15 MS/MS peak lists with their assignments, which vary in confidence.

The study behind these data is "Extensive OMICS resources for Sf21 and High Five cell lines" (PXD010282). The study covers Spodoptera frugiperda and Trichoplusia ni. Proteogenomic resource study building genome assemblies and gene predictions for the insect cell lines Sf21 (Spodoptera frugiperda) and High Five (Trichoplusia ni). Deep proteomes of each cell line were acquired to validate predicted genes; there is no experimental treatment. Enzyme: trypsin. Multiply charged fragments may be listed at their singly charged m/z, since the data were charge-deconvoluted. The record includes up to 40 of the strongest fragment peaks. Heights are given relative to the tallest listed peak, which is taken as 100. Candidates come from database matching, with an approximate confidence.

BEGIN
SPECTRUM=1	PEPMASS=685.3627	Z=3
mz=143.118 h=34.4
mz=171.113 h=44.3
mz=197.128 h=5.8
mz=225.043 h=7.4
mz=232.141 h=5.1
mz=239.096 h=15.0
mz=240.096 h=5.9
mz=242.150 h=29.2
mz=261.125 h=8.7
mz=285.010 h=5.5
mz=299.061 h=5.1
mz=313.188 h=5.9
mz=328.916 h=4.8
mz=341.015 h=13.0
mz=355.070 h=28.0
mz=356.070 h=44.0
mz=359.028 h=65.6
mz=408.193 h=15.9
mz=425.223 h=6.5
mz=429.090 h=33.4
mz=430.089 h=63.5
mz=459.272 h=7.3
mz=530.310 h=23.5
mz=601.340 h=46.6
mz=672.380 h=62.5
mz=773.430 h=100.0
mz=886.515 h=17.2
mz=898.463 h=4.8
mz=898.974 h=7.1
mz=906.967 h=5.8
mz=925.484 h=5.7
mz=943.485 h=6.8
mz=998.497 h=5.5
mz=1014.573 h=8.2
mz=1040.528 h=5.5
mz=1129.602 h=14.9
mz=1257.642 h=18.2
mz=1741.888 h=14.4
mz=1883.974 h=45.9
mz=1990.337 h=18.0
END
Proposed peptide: AVAAGNANKQDQLTAAANLGR (confident, 99%)
Molecular formula: C84H144N30O30 | Explained intensity: 58% | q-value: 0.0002
Assignments:
232.141,y2 +GR
459.272,y4 +NL
530.310,y5 +A
601.340,y6 +A
672.380,y7 +A
773.430,y8 +T
886.515,y9 +L
1014.573,y10 +Q
1129.602,y11 +D
1257.642,y12 +Q
1741.888,y17
906.967,y18++ +A
1883.974,y19 +A
171.113,b2 +AV
242.150,b3 +A
313.188,b4 +A
925.484,b10
1040.528,b11 +D
898.463,y18-NH3++
143.118,a2

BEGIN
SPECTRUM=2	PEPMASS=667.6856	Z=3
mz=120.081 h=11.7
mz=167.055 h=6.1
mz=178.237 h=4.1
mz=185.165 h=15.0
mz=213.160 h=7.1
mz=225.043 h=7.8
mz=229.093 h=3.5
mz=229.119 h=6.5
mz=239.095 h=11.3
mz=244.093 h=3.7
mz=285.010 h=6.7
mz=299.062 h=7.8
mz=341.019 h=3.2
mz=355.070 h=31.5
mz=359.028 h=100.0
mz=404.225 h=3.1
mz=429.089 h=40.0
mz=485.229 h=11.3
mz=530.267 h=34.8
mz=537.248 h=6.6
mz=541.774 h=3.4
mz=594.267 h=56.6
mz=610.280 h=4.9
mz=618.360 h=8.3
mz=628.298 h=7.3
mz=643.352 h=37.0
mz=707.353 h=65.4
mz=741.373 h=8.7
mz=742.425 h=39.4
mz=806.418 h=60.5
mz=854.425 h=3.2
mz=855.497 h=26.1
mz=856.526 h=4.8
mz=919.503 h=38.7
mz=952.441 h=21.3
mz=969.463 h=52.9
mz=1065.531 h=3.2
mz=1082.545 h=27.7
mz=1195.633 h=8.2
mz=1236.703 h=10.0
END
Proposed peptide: IDGVDQLNNILVIGM(+15.99)TNR (confident, 99%)
Molecular formula: C84H145N25O29S | Explained intensity: 63% | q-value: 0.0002
Assignments:
537.248,y4
594.267,y5 +G
707.353,y6 +I
806.418,y7 +V
919.503,y8 +L
229.119,b2 +ID
628.298,b6
741.373,b7 +L
969.463,b9 +NN
1082.545,b10 +I
1195.633,b11 +L
530.267,y5-CH4SO
643.352,y6-CH4SO
742.425,y7-CH4SO
610.280,b6-H2O
952.441,b9-NH3
1065.531,b10-NH3
185.165,internal LV-CO
213.160,internal LV
229.093,internal NN
244.093,internal DQ

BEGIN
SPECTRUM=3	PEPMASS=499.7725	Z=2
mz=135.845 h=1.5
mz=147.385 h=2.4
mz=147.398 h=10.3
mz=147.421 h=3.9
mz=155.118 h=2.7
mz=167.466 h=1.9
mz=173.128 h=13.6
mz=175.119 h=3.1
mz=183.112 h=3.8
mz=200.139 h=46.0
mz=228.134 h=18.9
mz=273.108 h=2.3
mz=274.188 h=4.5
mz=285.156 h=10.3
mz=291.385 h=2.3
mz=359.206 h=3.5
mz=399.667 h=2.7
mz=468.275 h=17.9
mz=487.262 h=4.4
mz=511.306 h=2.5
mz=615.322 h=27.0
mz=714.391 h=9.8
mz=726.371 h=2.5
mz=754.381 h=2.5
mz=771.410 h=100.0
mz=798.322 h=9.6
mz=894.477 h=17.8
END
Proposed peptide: NLGVQQSPR (confident, 99%)
Molecular formula: C41H71N15O14 | Explained intensity: 69% | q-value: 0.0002
Assignments:
175.119,y1 +R
359.206,y3 +SP
487.262,y4 +Q
615.322,y5 +Q
714.391,y6 +V
771.410,y7 +G
228.134,b2 +NL
285.156,b3 +G
754.381,y7-NH3
200.139,a2

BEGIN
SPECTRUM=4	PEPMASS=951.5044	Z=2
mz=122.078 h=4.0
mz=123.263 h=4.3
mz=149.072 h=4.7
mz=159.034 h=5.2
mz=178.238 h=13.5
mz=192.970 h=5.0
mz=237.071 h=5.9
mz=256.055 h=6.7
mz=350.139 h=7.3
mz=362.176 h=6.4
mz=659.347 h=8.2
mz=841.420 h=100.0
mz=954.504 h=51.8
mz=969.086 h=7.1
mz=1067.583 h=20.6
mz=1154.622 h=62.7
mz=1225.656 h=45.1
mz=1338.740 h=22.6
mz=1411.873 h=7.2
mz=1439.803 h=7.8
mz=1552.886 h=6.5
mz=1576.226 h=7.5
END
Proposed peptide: TTM(+15.99)LTLASLLPNPEAASR (fairly confident, 90%)
Molecular formula: C81H140N22O28S | Explained intensity: 83% | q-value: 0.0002
Assignments:
841.420,y8
954.504,y9 +L
1067.583,y10 +L
1154.622,y11 +S
1225.656,y12 +A
1338.740,y13 +L
1439.803,y14 +T
1552.886,y15 +L
350.139,b3 +TTM(+15.99)
659.347,b6-H2O
362.176,internal TM(+15.99)L

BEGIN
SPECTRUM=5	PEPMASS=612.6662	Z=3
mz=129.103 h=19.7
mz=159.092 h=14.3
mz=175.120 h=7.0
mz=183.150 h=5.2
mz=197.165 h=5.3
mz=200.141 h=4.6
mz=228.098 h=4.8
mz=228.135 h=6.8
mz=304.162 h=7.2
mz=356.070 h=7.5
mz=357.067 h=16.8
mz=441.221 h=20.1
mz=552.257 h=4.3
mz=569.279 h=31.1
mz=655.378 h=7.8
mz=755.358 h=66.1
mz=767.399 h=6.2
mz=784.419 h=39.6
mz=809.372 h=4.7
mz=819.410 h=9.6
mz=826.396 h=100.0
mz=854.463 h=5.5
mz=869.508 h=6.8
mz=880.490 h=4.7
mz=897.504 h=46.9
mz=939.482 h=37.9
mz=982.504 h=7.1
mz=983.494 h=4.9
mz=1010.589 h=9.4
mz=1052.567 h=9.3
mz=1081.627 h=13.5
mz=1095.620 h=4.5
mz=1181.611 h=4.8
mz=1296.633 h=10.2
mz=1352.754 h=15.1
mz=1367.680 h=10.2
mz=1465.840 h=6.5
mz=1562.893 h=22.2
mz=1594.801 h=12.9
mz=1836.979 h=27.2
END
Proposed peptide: KINLADELLAWQHER (confident, 99%)
Molecular formula: C82H130N24O24 | Explained intensity: 74% | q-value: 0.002
Assignments:
175.120,y1 +R
304.162,y2 +E
441.221,y3 +H
569.279,y4 +Q
755.358,y5 +W
826.396,y6 +A
939.482,y7 +L
1052.567,y8 +L
1181.611,y9 +E
1296.633,y10 +D
1367.680,y11 +A
1594.801,y13 +NL
655.378,b6
784.419,b7 +E
897.504,b8 +L
1010.589,b9 +L
1081.627,b10 +A
552.257,y4-NH3
809.372,y6-NH3
767.399,b7-NH3
869.508,a8
200.141,internal IN-CO
228.135,internal IN
159.092,imm. W

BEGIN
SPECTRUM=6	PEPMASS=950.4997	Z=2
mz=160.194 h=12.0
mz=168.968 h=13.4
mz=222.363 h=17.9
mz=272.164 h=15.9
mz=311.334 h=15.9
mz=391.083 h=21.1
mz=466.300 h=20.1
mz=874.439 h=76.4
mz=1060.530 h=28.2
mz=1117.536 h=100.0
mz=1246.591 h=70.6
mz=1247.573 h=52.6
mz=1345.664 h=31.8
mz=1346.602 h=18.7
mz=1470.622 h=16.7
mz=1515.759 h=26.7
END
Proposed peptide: ASLLGLVEGWGAGESAVGAR (fairly confident, 90%)
Molecular formula: C83H134N24O27 | Explained intensity: 65% | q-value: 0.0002
Assignments:
874.439,y10
1060.530,y11 +W
1117.536,y12 +G
1246.591,y13 +E
1345.664,y14 +V
1515.759,y16 +GL
272.164,b3 +ASL

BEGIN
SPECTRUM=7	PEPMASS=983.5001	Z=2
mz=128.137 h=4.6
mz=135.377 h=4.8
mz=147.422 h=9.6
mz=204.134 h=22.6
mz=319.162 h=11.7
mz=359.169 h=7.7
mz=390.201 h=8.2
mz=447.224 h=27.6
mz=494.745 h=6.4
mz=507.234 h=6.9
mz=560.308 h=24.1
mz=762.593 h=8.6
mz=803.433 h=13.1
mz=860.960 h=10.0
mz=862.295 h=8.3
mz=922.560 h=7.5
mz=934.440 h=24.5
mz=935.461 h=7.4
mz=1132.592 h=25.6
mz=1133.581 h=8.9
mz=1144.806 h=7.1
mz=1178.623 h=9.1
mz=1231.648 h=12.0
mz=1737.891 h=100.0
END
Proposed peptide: IDPSQGHVDTISGVLGADGK (fairly confident, 90%)
Molecular formula: C83H136N24O31 | Explained intensity: 67% | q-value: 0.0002
Assignments:
204.134,y2 +GK
319.162,y3 +D
390.201,y4 +A
447.224,y5 +G
560.308,y6 +L
803.433,y9 +SGV
1132.592,y12 +DTI
1231.648,y13 +V
1737.891,y18
507.234,internal PSQGH

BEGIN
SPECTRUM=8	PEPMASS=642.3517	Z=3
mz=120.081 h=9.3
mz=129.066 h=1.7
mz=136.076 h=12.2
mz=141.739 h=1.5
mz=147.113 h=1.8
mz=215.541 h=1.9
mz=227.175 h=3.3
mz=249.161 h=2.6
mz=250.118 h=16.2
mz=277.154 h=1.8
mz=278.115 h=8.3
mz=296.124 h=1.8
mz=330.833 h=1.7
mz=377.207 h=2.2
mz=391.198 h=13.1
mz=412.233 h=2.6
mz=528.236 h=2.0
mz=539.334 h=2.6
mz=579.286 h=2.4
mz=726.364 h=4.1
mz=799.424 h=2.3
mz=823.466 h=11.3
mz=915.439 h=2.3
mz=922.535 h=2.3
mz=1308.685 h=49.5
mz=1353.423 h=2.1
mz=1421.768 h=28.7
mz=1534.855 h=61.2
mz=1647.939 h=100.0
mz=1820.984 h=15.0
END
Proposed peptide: NYLLLPQERPLMQGPR (fairly confident, 90%)
Molecular formula: C86H141N25O23S | Explained intensity: 81% | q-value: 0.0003
Assignments:
1308.685,y11
1421.768,y12 +L
1534.855,y13 +L
1647.939,y14 +L
278.115,b2 +NY
391.198,b3 +L
250.118,a2
227.175,internal LL
249.161,internal YL-CO
277.154,internal YL
136.076,imm. Y

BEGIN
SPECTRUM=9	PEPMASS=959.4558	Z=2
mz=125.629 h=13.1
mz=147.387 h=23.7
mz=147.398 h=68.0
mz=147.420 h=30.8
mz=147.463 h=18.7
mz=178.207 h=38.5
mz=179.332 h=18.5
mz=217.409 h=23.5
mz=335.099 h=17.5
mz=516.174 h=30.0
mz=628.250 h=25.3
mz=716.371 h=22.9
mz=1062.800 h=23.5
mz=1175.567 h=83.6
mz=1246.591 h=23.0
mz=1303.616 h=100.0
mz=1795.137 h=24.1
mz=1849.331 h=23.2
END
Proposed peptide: AWGATQGAGTSVDSGPAQTR (tentative, 60%)
Assignments:
716.371,y7
1175.567,y12
1246.591,y13 +A
1303.616,y14 +G

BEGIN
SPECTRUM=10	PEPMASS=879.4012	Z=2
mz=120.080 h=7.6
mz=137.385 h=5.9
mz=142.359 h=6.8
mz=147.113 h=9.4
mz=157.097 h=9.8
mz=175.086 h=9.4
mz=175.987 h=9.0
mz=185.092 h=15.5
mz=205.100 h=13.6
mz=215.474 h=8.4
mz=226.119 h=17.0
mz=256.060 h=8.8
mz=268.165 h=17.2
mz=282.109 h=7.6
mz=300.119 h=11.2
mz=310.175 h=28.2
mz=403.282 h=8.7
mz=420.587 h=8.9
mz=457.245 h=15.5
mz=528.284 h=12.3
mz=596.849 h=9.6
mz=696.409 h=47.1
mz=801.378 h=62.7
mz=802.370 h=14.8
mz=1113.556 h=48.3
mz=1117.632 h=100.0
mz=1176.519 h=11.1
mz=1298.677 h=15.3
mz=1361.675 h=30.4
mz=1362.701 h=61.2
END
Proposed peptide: DPSC(+57.02)NATWQQLFYK (fairly confident, 90%)
Molecular formula: C79H112N20O24S | Explained intensity: 15% | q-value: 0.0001
Assignments:
147.113,y1 +K
310.175,y2 +Y
457.245,y3 +F
300.119,b3 +DPS
282.109,b3-H2O
185.092,a2
120.080,imm. F

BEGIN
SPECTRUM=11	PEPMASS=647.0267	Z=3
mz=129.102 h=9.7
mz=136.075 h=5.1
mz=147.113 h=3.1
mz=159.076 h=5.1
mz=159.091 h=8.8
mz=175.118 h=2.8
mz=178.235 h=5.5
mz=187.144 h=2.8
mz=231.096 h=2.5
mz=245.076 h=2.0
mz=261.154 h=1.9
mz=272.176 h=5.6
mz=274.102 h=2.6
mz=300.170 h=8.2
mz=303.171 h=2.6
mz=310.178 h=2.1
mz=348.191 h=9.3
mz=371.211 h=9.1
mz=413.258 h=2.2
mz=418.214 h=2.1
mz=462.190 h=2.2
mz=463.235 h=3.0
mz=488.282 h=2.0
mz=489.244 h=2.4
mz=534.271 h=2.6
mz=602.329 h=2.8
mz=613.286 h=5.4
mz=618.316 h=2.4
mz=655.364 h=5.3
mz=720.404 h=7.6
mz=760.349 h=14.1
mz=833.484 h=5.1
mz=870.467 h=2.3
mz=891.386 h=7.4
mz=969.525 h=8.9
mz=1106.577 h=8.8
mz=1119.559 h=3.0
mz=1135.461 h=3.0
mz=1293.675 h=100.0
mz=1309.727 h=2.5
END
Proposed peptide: KATEVTPLEHLIFAQNK (fairly confident, 90%)
Molecular formula: C88H143N23O26 | Explained intensity: 19% | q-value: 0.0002
Assignments:
147.113,y1 +K
261.154,y2 +N
720.404,y6
833.484,y7 +L
1309.727,y11
655.364,y11++
870.467,y15++
969.525,b9
1106.577,b10 +H
129.102,y1-H2O

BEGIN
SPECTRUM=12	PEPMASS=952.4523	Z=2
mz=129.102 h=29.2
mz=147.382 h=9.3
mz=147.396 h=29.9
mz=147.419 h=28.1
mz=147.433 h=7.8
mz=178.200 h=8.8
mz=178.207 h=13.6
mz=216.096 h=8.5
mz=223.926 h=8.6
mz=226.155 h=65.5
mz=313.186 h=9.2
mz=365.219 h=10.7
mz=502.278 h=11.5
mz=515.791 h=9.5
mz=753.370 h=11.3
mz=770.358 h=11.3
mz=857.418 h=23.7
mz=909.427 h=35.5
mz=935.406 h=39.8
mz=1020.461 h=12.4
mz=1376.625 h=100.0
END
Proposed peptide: SQSPKPQMYPEEHFAK (fairly confident, 90%)
Molecular formula: C85H126N22O26S | Explained intensity: 45% | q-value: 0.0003
Assignments:
365.219,y3 +FAK
502.278,y4 +H
857.418,y7 +PEE
1020.461,y8 +Y
1376.625,y11 +PQM
216.096,b2 +SQ
770.358,b13++
129.102,y1-H2O
313.186,internal SPK

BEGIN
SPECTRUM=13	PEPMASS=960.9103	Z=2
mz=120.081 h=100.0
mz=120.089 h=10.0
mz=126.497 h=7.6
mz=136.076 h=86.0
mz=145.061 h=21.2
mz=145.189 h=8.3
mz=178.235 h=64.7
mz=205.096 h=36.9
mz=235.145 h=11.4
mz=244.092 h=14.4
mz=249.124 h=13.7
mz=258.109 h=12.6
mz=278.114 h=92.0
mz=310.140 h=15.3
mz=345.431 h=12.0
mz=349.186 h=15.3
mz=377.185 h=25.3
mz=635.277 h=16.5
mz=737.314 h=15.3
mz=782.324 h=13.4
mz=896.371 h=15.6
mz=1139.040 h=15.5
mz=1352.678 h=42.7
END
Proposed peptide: GGYVFEEIDNETQEFGS (fairly confident, 90%)
Molecular formula: C84H117N19O33 | Explained intensity: 67% | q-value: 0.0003
Assignments:
310.140,y3 +FGS
278.114,b3 +GGY
377.185,b4 +V
782.324,b7 +FEE
145.061,y2-H2O
635.277,b6-H2O
349.186,a4
205.096,internal FG
244.092,internal NE
258.109,internal QE
120.081,imm. F
136.076,imm. Y

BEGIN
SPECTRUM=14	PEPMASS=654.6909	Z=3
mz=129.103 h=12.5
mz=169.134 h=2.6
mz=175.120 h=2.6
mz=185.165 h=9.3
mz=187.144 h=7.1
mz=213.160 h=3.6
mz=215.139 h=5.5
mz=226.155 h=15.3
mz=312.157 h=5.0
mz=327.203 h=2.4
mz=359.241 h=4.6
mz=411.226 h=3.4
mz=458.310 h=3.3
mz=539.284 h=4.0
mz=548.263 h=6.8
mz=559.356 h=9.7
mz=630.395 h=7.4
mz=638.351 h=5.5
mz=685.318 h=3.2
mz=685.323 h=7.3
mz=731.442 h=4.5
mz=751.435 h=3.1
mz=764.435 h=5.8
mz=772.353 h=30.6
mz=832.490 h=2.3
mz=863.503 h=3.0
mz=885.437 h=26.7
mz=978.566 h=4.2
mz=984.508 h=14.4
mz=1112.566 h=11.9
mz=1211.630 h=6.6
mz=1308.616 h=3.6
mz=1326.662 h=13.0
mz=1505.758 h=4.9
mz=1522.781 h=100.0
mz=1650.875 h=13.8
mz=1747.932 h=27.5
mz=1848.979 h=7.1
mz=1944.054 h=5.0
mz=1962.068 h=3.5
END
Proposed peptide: ITPKPVDVQVISHNMQR (confident, 99%)
Molecular formula: C85H144N26O25S | Explained intensity: 83% | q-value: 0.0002
Assignments:
175.120,y1 +R
548.263,y4 +NMQ
685.318,y5 +H
772.353,y6 +S
885.437,y7 +I
984.508,y8 +V
1112.566,y9 +Q
1211.630,y10 +V
1326.662,y11 +D
1522.781,y13 +PV
1650.875,y14 +K
1747.932,y15 +P
1848.979,y16 +T
215.139,b2 +IT
751.435,b7
978.566,b9 +VQ
1505.758,y13-NH3
832.490,b8-H2O
187.144,a2
1962.068,parent
185.165,internal VI-CO
213.160,internal VI
226.155,internal PK
312.157,internal PVD
327.203,internal TPK
411.226,internal PVDV
539.284,internal PVDVQ
638.351,internal PVDVQV

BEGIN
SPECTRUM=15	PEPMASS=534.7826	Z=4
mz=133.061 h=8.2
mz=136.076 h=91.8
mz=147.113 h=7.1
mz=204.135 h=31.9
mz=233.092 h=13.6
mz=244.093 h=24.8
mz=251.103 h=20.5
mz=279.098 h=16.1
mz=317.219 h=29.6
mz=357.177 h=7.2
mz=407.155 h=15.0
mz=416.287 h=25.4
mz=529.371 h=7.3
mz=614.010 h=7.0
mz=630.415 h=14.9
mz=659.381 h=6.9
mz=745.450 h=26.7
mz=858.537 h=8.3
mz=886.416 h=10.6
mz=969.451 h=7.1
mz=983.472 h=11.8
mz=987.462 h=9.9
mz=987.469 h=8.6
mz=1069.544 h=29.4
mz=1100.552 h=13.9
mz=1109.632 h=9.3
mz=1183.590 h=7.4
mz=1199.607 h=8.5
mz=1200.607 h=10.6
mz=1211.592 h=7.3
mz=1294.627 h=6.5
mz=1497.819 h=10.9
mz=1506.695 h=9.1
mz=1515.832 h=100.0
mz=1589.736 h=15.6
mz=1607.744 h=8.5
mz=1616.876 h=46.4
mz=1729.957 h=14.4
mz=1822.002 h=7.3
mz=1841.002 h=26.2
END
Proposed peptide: YDQLTPTHAHNIDTIVIGK (confident, 99%)
Molecular formula: C95H150N26O30 | Explained intensity: 76% | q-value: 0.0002
Assignments:
147.113,y1 +K
204.135,y2 +G
317.219,y3 +I
416.287,y4 +V
529.371,y5 +I
630.415,y6 +T
745.450,y7 +D
858.537,y8 +I
1109.632,y10 +HN
1515.832,y14
1616.876,y15 +T
1729.957,y16 +L
279.098,b2 +YD
407.155,b3 +Q
1506.695,b13
1607.744,b14 +T
1497.819,y14-H2O
1841.002,y17-NH3
1589.736,b14-H2O
251.103,a2
244.093,internal DQ
357.177,internal DQL
136.076,imm. Y